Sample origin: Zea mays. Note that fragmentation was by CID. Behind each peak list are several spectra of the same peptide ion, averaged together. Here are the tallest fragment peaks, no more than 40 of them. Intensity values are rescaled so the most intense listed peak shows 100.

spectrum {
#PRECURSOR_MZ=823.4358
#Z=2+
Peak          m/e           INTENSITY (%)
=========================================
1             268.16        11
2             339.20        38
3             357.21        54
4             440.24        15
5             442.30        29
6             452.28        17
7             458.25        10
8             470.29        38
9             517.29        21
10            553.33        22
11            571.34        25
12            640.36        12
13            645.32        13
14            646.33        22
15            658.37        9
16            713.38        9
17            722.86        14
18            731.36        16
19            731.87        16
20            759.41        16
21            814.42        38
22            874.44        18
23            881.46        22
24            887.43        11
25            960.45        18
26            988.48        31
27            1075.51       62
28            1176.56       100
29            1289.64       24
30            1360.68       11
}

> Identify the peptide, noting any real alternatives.
  LATAITSNDLEEIQK - 0.99

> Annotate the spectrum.
268.16 b3-H2O
339.20 b4-H2O
357.21 b4
442.30 a5
452.28 b5-H2O
470.29 b5
517.29 y4
553.33 b6-H2O
571.34 b6
640.36 b7-H2O
645.32 y11++
646.33 y5
658.37 b7
722.86 y13-NH3++
731.36 y13++
731.87 y13++ 13C
759.41 y6
814.42 prec-H2O++
874.44 y7
887.43 b9
988.48 y8
1075.51 y9
1176.56 y10
1289.64 y11
1360.68 y12